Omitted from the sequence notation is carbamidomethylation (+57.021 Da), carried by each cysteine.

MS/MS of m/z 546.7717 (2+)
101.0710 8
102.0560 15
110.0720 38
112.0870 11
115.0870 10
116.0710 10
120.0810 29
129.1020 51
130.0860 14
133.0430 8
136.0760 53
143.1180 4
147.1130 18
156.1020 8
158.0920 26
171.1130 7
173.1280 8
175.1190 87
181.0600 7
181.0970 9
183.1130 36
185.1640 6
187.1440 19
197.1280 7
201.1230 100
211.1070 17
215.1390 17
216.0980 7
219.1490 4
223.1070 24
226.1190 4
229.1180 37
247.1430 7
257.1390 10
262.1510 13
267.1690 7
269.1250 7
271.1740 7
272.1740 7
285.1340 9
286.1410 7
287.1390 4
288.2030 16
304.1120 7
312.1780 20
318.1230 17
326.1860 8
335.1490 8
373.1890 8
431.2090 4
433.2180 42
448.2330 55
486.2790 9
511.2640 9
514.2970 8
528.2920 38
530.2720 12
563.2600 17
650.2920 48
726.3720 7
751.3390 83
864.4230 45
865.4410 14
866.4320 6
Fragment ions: 102.06 is a1, 112.09 is immonium R-NH3, 133.04 is immonium C(cam), 158.09 is y1-NH3, 175.12 is y1, 187.14 is internal IT-CO, 197.13 is internal IT-H2O, 201.12 is a2, 211.11 is b2-H2O, 215.14 is internal IT, 229.12 is b2, 304.11 is internal TSD, 318.12 is y2-NH3, 335.15 is y2, 431.21 is y3-NH3, 448.23 is y3, 563.26 is y4, 650.29 is y5, 751.34 is y6, 864.42 is y7
Best match: EVITSDICR, very strong
Precursor error: +0.7 ppm | Protein match: Transcription factor RfeG (NCU01938, V5IRE0) | Protein's organism: Neurospora crassa | Order taken from the database: E1-V2

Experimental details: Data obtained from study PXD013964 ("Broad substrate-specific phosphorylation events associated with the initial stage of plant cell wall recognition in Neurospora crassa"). The biological source of the sample is Neurospora crassa. Experimental condition: strain: FGSC 2489; genotype: wild type; medium: Vogel's salts, pre-grown on 2% sucrose; treatment: glucomannodextrins; dose: 2 mM; time: 2 minute. Protein cleavage by trypsin. Instrument used: Q Exactive.